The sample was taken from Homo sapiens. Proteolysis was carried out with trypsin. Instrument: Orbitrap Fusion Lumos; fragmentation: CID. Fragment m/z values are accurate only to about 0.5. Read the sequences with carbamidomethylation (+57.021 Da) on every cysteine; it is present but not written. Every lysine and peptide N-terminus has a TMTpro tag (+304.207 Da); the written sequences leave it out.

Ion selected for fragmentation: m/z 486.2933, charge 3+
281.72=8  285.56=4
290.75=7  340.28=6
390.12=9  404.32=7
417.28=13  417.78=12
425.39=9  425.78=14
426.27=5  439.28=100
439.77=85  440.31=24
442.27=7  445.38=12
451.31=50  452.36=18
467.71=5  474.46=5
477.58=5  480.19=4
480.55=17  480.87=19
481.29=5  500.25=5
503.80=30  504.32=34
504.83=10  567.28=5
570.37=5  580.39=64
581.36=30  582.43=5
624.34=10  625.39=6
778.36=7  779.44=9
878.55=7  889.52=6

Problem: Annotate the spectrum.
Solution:
ion	m/z
y1	451.31
y2	580.39
y2(2+)	290.75
y3(2+)	340.28
y5(2+)	417.28
b1	404.32
b2	567.28
b3	624.34
b5	778.36
b5(2+)	390.12
b6(2+)	439.28
b7(2+)	503.80
parent-H2O(3+)	480.55
y1 13C	452.36
y2 13C	581.36

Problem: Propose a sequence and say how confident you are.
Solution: VYGPGVEK, 0.99

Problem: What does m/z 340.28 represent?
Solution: m/z 340.28 is y3(2+): the last 3 residues (VEK), charge 2+.

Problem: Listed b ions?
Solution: b1, b2, b3, b5, b6 and b7.

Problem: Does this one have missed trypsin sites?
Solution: No missed sites.